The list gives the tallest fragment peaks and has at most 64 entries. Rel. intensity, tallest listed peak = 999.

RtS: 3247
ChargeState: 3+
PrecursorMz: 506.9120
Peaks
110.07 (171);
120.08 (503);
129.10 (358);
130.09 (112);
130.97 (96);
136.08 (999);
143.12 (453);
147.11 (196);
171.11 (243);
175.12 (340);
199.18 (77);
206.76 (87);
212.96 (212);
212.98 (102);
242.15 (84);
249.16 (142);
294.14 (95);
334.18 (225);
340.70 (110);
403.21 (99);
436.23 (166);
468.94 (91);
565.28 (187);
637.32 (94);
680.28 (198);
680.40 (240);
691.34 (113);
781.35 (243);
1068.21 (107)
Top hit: AVYLQYTDENFR
Estimated confidence: 0.99
PTMs: none
Theoretical neutral mass: 1517.7151 Da
Precursor mass error: -0.6 ppm
Bonds covered: 6 of 11
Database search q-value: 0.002
Protein: ferroxidase (CP, A0A3Q1NJB1)
Precursor neutral mass: 1517.714 Da
Order not fixed by the main ion series: A1-V2, L4-Y6, T7-D8, N10-F11
Peak annotations: 175.12 y_1, 436.23 y_3, 565.28 y_4, 781.35 y_6, 171.11 b_2, 334.18 b_3, 143.12 a_2, 242.15 internal LQ, 120.08 F immonium, 136.08 Y immonium

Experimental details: Taxonomy: Bos taurus. Sample details: strain: German Holstein; material: kidney cortex and medulla; medium: total mixed ration, 15% crude protein. Protease: trypsin. Which instrument? Q Exactive HF.